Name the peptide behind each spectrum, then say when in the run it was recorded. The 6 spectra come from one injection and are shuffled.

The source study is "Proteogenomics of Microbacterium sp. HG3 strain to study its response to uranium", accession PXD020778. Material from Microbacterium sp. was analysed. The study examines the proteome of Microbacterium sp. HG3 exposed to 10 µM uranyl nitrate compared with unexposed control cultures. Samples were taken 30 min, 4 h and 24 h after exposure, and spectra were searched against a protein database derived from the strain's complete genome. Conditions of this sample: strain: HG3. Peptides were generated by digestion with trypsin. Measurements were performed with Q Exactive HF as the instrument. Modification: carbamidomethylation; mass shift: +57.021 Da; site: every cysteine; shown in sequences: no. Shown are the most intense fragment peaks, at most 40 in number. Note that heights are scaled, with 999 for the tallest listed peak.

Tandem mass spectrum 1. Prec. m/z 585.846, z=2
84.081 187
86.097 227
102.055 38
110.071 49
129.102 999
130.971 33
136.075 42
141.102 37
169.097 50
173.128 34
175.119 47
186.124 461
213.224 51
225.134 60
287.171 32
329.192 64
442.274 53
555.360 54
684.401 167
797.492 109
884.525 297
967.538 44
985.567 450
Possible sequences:
1. GKTSIELLGPR, confident, 99%
Assignments: 186.124 [b2]; 985.567 [y9]; 884.525 [y8]; 86.097 [imm L/I]; 84.081 [imm K-17]; 684.401 [y6]; 797.492 [y7]; 329.192 [y3]; 555.360 [y5]; 442.274 [y4]; 169.097 [b2-17]; 175.119 [y1]; 102.055 [imm E]; 287.171 [b3]
Recorded at 30.2 min

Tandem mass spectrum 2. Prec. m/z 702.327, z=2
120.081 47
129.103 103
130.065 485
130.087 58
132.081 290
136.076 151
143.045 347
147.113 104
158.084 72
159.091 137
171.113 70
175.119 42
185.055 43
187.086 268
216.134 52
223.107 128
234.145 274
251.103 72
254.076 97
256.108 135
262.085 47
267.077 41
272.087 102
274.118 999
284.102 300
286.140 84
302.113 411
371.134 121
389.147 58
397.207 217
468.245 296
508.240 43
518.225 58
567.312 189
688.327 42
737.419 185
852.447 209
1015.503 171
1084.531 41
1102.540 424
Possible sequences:
1. DWSYDGIVAYSK, confident, 99%
Assignments: 274.118 [a2]; 1102.540 [y10]; 302.113 [b2]; 284.102 [b2-18]; 468.245 [y4]; 234.145 [y2]; 397.207 [y3]; 852.447 [y8]; 567.312 [y5]; 737.419 [y7]; 1015.503 [y9]; 136.076 [imm Y]; 159.091 [imm W]; 223.107 [internal-SY-28]; 371.134 [b3-18]; 147.113 [y1]; 129.103 [y1-18]; 286.140 [internal-DGI]; 251.103 [internal-SY]; 171.113 [internal-GI]; 389.147 [b3]; 130.087 [y1-17]; 216.134 [y2-18]; 1084.531 [y10-18]
Recorded at 78.6 min

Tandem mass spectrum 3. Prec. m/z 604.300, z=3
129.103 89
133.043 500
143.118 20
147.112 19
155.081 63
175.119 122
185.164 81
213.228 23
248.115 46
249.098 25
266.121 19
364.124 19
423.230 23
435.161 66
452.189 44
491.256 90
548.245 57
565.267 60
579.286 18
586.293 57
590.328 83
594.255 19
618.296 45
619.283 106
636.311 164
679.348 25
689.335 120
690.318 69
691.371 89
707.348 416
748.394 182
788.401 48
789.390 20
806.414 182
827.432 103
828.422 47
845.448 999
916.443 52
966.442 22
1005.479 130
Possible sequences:
1. QHDALAAVCPGTVNTTR, confident, 99%
Assignments: 845.448 [y8]; 133.043 [imm C(cam)]; 707.348 [b7]; 748.394 [y7]; 806.414 [b8]; 636.311 [b6]; 1005.479 [y9]; 175.119 [y1]; 689.335 [b7-18]; 619.283 [b6-17]; 827.432 [y8-18]; 491.256 [y4]; 691.371 [y6]; 590.328 [y5]; 690.318 [b7-17]; 435.161 [b4-17]; 155.081 [internal-PG]; 565.267 [b5]; 548.245 [b5-17]; 788.401 [b8-18]; 828.422 [y8-17]; 248.115 [b2-18]; 618.296 [b6-18]; 452.189 [b4]; 679.348 [a7]; 249.098 [b2-17]; 423.230 [y8^2]; 966.442 [b9]; 789.390 [b8-17]; 364.124 [b3-17]; 266.121 [b2]; 579.286 [y11-18^2]
Recorded at 29.1 min

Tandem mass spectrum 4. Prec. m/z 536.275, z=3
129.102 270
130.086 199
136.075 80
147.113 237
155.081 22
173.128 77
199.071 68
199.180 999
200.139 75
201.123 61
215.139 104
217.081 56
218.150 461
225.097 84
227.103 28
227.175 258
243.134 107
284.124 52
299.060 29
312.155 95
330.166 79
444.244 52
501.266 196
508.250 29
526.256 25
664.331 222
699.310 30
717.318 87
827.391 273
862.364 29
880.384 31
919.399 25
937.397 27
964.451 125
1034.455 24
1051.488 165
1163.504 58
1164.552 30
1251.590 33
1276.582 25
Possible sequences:
1. ILESLSHYYGPEAK, confident, 99%
Assignments: 199.180 [a2]; 218.150 [y2]; 827.391 [y7]; 129.102 [y1-18]; 227.175 [b2]; 147.113 [y1]; 664.331 [y6]; 130.086 [y1-17]; 501.266 [y5]; 1051.488 [y9]; 964.451 [y8]; 243.134 [internal-LE]; 215.139 [internal-LE-28]; 225.097 [internal-SH]; 136.075 [imm Y]; 330.166 [y3-17]; 200.139 [y2-18]; 199.071 [internal-ES-18]; 201.123 [y2-17]; 217.081 [internal-ES]; 284.124 [internal-GPE]; 444.244 [y4]; 1251.590 [y11]; 227.103 [internal-PE]; 1034.455 [y9-17]; 155.081 [internal-GP]
Recorded at 48.8 min

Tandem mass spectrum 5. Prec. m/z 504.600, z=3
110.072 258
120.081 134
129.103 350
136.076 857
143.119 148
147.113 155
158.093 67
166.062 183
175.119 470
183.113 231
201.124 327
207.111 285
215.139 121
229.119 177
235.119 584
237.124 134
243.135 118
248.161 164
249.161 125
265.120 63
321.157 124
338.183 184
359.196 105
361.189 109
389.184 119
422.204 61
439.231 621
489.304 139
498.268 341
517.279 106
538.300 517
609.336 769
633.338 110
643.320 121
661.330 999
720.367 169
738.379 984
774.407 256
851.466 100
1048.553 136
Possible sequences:
1. SGKGPAYIEAVTYR, confident, 99%
Assignments: 661.330 [b7]; 738.379 [y6]; 136.076 [imm Y]; 609.336 [y5]; 439.231 [y3]; 538.300 [y4]; 175.119 [y1]; 498.268 [b6]; 201.124 [internal-VT]; 183.113 [internal-VT-18]; 338.183 [y2]; 720.367 [y6-18]; 237.124 [internal-TY-28]; 321.157 [y2-17]; 215.139 [internal-IE-28]; 643.320 [b7-18]; 389.184 [internal-GPAY]; 243.135 [internal-IE]; 633.338 [a7]; 851.466 [y7]; 158.093 [y1-17]; 265.120 [internal-TY]; 422.204 [y3-17]
Recorded at 35.1 min

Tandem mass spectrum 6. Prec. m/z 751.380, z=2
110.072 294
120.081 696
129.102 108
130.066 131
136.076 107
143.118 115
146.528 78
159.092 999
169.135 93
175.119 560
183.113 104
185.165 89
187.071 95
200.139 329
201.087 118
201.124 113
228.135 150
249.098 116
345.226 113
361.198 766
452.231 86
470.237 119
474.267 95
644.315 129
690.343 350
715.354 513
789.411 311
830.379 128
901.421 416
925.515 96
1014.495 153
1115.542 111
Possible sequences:
1. LSWTIADAPADWR, probable, 90%
Assignments: 159.092 [imm W]; 361.198 [y2]; 175.119 [y1]; 715.354 [y6]; 901.421 [y8]; 1014.495 [y9]; 644.315 [y5]; 830.379 [y7]; 470.237 [b4-18]; 201.124 [b2]; 1115.542 [y10]; 183.113 [b2-18]; 187.071 [internal-AD]
Recorded at 86.7 min